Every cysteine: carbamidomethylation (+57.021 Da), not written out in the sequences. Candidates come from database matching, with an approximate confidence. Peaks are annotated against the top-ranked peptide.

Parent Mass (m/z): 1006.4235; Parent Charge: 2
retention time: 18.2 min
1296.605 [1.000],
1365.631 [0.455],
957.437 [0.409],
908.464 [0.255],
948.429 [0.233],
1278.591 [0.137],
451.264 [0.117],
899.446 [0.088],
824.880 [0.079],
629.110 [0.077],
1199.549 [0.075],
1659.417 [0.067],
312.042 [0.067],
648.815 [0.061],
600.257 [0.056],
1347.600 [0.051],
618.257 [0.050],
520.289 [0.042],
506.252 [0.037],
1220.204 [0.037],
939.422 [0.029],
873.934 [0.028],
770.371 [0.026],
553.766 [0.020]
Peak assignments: y5 (506.252); y7 (770.371); y12 (1199.549); y13 (1296.605); y13^2 (648.815); y16^2 (824.880); y13-18 (1278.591); y14-98 (1365.631); y18-98^2 (873.934); b5-98 (451.264); b6-98 (618.257); parent-98^2 (957.437)
Rank 1: S[+79.9663]PVGKS[+79.9663]PPSTGSTYGSSQK 90%
Modifications: phosphorylation on S1 and phosphorylation on S6
Error: -0.6 ppm
Bonds covered: 5 of 18
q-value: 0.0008
Precursor neutral mass: 2010.832 Da
Order not shown by the fragments: S1-V3, G4-S6, P8-S12, T13-Y14, G15-K19

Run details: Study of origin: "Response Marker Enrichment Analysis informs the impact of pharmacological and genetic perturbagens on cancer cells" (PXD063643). The sample under study is from Homo sapiens. This study builds and validates an enrichment method, Response Marker Enrichment Analysis, for inferring the effects of drugs on cancer cells from proteomics data. In this phosphoproteomics set, three acute myeloid leukaemia cell lines (P31/FUJ, MV4-11, HL-60) were treated with cytarabine for 2, 6 or 24 hours or left as controls, in triplicate, to build compound activity marker signatures. Conditions of this sample: strain: P31/FUJ; material: acute myeloid leukaemia cell line cells; health: acute myeloid leukaemia; treatment: cytarabine; dose: 2 µM; time: 24 h; extract: phosphopeptide enrichment (TiO2). Enzyme: trypsin. The experiment used Q Exactive as its mass spectrometer.